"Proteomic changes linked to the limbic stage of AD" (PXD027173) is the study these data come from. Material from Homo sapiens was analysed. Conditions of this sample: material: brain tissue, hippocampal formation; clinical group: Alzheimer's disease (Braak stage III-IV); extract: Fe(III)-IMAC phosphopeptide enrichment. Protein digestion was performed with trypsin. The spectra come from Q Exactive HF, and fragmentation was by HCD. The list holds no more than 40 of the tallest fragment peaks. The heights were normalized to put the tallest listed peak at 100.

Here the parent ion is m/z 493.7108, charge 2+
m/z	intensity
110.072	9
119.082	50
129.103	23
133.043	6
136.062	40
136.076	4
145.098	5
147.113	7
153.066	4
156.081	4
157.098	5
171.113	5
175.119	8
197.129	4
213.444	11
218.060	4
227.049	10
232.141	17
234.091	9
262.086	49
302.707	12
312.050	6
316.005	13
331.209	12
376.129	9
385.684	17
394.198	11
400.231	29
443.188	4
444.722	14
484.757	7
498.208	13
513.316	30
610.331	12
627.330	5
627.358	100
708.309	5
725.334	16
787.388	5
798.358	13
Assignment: TC[Carbamidomethyl]NIS[Phospho]VGR
Assignment confidence: 99%
Close rivals: n/a
PTMs: carbamidomethylation on C2 and phosphorylation on S5
Calculated mass: 985.4052 Da
Matched intensity: 60%
Backbone bonds with an ion: 7 of 7
Neutral mass: 985.407 Da
Order taken from the database: none
Fragment annotation: 129.103 int. VG-CO, 133.043 imm(C(cam)), 157.098 int. VG, 175.119 y1, 232.141 y2, 234.091 a2, 262.086 b2, 331.209 y3, 376.129 b3, 394.198 y7-H3PO4^2+, 400.231 y4-H3PO4, 443.188 y7^2+, 444.722 precursor-H3PO4^2+, 498.208 y4, 513.316 y5-H3PO4, 627.358 y6-H3PO4, 708.309 y6-NH3, 725.334 y6, 787.388 y7-H3PO4